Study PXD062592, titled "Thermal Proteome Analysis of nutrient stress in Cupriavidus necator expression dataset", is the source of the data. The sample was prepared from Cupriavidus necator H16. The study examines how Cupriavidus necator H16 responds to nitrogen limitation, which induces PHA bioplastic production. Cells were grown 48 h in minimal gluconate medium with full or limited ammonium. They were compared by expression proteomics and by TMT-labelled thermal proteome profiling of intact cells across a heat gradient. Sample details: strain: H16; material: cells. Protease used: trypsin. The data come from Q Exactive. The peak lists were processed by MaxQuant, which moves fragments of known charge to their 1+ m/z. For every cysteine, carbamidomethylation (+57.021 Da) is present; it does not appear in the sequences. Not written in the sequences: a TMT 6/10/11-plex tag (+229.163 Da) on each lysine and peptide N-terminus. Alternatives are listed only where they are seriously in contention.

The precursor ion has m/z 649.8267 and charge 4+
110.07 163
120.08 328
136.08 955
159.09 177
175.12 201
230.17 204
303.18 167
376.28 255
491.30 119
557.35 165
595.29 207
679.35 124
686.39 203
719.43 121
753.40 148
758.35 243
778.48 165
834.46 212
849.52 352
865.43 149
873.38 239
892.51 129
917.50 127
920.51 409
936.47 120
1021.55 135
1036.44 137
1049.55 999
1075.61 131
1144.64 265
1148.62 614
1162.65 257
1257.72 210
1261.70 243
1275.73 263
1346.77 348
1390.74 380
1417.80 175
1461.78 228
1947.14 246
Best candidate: IVDEPHEVLEAVYDYYEQR [very high, 99%]
Mass error: +3.1 ppm | Backbone bonds with an ion: 14 of 18 | Observed mass: 2595.278 Da | Order not shown by the fragments: I1-D3, P5-H6, Y16-E17
Fragment matches: 110.07 is immonium H, 136.08 is immonium Y, 175.12 is y1, 230.17 is tag ion, 303.18 is y2, 557.35 is b3, 595.29 is y4, 686.39 is b4, 758.35 is y5, 873.38 is y6, 892.51 is a6, 920.51 is b6, 1021.55 is a7, 1036.44 is y7, 1049.55 is b7, 1148.62 is b8, 1261.70 is b9, 1390.74 is b10, 1461.78 is b11